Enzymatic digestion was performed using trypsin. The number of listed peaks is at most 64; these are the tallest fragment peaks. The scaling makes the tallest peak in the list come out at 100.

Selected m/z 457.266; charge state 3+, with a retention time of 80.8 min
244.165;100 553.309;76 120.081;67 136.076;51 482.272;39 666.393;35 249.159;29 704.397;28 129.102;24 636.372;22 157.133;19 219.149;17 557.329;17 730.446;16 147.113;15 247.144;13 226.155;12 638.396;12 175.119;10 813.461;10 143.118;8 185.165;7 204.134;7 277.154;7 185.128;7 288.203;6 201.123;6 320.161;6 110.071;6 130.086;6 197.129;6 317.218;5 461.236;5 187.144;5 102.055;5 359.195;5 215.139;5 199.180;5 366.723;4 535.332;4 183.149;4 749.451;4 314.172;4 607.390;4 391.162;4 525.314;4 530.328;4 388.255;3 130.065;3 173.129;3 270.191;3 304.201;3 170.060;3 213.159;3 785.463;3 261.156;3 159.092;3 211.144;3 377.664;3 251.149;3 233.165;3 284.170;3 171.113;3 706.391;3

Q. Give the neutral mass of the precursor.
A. Evaluating 3 × (m/z − 1.00728) gives 1368.776 Da.

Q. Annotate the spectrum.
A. F immonium = 120.08; y1-H2O = 129.10; y1-NH3 = 130.09; y1 = 147.11; int AI-CO = 157.13; b3-H2O²⁺ = 175.12; int IP-CO = 183.15; int AI = 185.13; int IP = 211.14; int FV-CO = 219.15; y2-H2O = 226.16; y2 = 244.17; int FV = 247.14; b2 = 270.19; int VVD = 314.17; y3 = 359.20; int FVVD = 461.24; b4 = 482.27; a5 = 525.31; b5 = 553.31; y5 = 557.33; a6 = 638.40; b6 = 666.39; y6 = 704.40; a7 = 785.46; b7 = 813.46

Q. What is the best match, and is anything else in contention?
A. RIPDAIFVVDPK (confidence 99%)

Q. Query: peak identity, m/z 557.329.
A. m/z 557.329 = y5; the last 5 residues (VVDPK), charge 1+.

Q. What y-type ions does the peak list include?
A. y1, y2, y3, y5 and y6.

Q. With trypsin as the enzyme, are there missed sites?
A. After R1; 1 in total.